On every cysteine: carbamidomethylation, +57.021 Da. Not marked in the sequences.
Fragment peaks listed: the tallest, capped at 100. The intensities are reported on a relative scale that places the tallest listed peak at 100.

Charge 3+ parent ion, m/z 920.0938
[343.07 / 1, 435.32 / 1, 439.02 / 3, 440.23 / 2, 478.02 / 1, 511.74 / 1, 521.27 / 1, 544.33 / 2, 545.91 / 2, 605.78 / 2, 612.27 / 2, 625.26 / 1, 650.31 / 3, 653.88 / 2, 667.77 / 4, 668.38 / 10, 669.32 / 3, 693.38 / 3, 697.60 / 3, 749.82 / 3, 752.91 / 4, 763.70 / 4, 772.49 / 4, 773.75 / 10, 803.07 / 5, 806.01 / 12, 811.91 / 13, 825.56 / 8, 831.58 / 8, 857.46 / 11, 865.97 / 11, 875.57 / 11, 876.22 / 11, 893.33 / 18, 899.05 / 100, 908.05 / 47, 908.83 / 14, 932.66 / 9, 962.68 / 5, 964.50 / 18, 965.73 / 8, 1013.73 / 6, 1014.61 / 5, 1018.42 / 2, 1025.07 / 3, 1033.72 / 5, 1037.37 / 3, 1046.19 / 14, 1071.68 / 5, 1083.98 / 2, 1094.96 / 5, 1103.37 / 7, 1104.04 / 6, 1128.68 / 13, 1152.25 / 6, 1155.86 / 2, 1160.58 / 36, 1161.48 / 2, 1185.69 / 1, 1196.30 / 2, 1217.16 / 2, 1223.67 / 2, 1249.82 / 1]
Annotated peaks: 693.38 = y6; 1223.67 = y11; 749.82 = y13 2+ +QM[Oxidation]; 857.46 = y15 2+ +SQ; 908.05 = y16 2+ +T; 964.50 = y17 2+ +I; 1046.19 = y18 2+ +Y; 1160.58 = y20 2+ +ND; 1217.16 = y21 2+ +I; 811.91 = y21 3+; 668.38 = b6; 831.58 = b7 +Y; 962.68 = b16 2+; 1033.72 = b18 2+ +AA; 1083.98 = b19 2+ +T; 899.05 = y16-H2O 2+; 650.31 = b6-H2O; 669.32 = b6 M+1
Likeliest peptide: [Gln->pyro-Glu]-QTIINDYITSQQM[Oxidation]HHNAATAM[Oxidation]AQR - confident, 99%
Calculated monoisotopic mass: 2757.2599 Da | Precursor mass error: -0.1 ppm | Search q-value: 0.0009 | From protein: Nuclear receptor corepressor 2 (NCOR2, Q9Y618) | Location: 1683-1706 | Residues whose order the peaks leave open: Q1-I3, N5-D6, S10-Q11, Q12-M13, H14-N16, A20-R24

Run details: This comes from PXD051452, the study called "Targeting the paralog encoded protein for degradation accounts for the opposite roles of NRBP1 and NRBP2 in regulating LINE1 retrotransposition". Sampled organism(s): Homo sapiens. Recorded for this sample: strain: MCF-7; material: cells; extract: immunoprecipitate, in-gel trypsin digest. Enzyme used for proteolysis: trypsin. The fragment scans are low resolution (about ±0.5 m/z).